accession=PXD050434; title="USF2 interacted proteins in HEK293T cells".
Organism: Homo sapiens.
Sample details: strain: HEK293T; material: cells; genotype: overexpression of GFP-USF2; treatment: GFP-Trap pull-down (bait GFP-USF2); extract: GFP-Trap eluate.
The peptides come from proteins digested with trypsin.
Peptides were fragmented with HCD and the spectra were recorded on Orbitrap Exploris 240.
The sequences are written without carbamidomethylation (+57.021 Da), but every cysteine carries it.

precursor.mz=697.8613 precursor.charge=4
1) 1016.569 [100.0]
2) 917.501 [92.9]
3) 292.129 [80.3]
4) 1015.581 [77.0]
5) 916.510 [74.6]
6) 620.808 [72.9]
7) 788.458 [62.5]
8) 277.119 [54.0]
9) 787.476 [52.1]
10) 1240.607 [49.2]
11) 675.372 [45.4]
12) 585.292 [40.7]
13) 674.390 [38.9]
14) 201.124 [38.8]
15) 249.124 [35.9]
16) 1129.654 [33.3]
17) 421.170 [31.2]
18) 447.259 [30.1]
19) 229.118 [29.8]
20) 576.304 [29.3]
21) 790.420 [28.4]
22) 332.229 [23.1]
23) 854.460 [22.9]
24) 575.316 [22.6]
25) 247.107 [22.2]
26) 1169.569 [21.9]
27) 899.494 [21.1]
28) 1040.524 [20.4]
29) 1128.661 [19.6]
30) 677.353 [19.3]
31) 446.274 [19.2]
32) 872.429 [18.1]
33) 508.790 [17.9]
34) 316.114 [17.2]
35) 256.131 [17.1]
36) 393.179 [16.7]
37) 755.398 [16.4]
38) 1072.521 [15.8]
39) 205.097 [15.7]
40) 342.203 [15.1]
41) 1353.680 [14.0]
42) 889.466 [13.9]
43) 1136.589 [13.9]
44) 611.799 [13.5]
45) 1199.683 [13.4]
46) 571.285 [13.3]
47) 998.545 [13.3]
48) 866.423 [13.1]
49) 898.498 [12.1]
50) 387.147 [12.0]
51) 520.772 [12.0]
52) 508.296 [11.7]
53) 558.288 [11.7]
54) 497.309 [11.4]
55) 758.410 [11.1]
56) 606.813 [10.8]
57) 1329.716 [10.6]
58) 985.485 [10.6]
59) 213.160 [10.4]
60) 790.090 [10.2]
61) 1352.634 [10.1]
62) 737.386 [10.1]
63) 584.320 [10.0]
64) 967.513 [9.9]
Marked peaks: 332.229 = y3 +GKK; 446.274 = y4 +N; 575.316 = y5 +E; 674.390 = y6 +V; 787.476 = y7 +L; 916.510 = y8 +E; 1015.581 = y9 +V; 508.296 = y9^2; 1128.661 = y10 +I; 1199.683 = y11 +A; 790.090 = y22^3; 292.129 = b3 +SGF; 421.170 = b4 +E; 558.288 = y5-NH3; 898.498 = y8-H2O; 899.494 = y8-NH3; 998.545 = y9-NH3; 393.179 = a4; 256.131 = internal PAS; 316.114 = internal GEE; 342.203 = internal IVE; 497.309 = internal PASLK; 790.420 = y22^3 iso1
Best match: SGFEPASLKEEVGEEAIVELVENGKK, probability 90%
Error: -0.6 ppm
Share of listed intensity explained: 37%
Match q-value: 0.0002
Organism: Homo sapiens
Precursor neutral mass: 2787.416 Da